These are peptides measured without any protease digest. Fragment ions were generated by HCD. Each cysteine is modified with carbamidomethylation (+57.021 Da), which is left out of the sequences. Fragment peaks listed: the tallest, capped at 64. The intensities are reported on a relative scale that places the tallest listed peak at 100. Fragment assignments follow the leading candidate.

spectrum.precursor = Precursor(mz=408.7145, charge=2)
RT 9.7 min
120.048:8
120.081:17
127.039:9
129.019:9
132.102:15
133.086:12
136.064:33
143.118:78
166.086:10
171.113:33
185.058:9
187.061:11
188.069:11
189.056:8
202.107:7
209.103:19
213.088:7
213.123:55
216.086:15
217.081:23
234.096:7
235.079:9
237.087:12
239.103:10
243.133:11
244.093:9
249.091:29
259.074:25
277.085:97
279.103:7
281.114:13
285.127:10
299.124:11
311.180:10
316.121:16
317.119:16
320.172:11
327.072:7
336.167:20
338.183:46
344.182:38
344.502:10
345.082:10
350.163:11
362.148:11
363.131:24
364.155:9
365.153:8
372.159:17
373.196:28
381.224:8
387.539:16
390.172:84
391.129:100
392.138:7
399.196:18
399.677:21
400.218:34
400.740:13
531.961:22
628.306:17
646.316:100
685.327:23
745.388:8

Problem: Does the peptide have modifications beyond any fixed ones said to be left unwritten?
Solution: Modifications to report: none.

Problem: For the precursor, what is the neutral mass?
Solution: 815.414 Da, from (m/z − 1.00728) × 2.

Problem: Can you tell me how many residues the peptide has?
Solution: 8 residues.

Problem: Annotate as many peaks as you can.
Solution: y1+ (132.102), a2+ (143.118), b2+ (171.113), y7++ (373.196), b4-NH3+ (381.224), b6+ (628.306), y6+ (646.316), b7+ (685.327), y7+ (745.388)

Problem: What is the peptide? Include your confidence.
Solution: AVARDDGL - probable

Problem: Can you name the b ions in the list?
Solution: b2, b6 and b7.

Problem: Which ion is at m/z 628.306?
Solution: The ion b6+ gives the peak at m/z 628.306; it corresponds to the first 6 residues (AVARDD), charge 1+.

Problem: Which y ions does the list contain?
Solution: y1, y6 and y7.

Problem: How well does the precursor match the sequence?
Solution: Calc. m/z 408.7141, error +0.9 ppm.